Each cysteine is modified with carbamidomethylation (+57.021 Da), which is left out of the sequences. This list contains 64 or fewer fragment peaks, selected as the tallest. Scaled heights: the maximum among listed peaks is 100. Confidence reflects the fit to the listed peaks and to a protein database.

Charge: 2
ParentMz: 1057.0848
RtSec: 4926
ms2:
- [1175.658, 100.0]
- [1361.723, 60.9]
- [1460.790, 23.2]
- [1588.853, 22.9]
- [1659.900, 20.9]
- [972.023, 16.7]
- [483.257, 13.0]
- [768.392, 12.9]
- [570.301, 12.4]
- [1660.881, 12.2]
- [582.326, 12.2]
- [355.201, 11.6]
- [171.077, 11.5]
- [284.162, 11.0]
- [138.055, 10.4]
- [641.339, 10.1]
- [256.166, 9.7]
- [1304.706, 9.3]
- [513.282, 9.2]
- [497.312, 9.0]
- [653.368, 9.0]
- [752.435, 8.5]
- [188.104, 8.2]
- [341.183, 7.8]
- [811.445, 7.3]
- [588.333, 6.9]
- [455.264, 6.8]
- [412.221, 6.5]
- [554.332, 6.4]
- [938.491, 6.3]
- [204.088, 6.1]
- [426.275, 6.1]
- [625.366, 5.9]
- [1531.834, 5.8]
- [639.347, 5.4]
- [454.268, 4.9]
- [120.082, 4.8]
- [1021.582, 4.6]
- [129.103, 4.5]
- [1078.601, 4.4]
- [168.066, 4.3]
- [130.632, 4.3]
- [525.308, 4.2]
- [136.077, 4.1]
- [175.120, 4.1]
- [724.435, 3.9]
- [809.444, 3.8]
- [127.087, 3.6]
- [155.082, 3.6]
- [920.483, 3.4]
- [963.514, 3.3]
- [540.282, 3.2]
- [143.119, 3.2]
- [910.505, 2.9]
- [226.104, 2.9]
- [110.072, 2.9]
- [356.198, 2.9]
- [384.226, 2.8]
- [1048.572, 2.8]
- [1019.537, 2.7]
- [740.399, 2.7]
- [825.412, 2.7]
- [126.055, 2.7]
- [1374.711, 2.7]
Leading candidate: GLP(+15.99)GIAGAVGEPGPLGIAGPP(+15.99)GAR, 70%
Measured neutral mass: 2112.155 Da
Peaks accounted for:
127.087 → internal PG-CO
143.119 → a2+
155.082 → internal PG
171.077 → internal P(+15.99)G
175.120 → y1+
256.166 → a3+
284.162 → b3+
341.183 → b4+
355.201 → internal P(+15.99)GIA
412.221 → internal P(+15.99)GIAG
426.275 → a5+
454.268 → b5+
483.257 → internal P(+15.99)GIAGA
497.312 → a6+
513.282 → y5+
525.308 → b6+
554.332 → a7+
570.301 → y6+
582.326 → b7+
588.333 → y13++
625.366 → a8+
641.339 → y7+
653.368 → b8+
724.435 → a9+
752.435 → b9+
811.445 → y9+
910.505 → a11+
920.483 → b11-H2O+
938.491 → b11+
963.514 → y22-NH3++
972.023 → y22++
1021.582 → y11+
1048.572 → prec-NH3++
1078.601 → y12+
1175.658 → y13+
1304.706 → y14+
1361.723 → y15+
1460.790 → y16+
1531.834 → y17+
1588.853 → y18+
1659.900 → y19+

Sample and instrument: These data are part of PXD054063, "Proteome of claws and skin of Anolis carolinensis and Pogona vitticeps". The study covers Anolis carolinensis and Pogona vitticeps. Sample conditions: material: back skin. Proteolysis was carried out with trypsin. How were the spectra acquired? On Orbitrap Exploris 480, using HCD.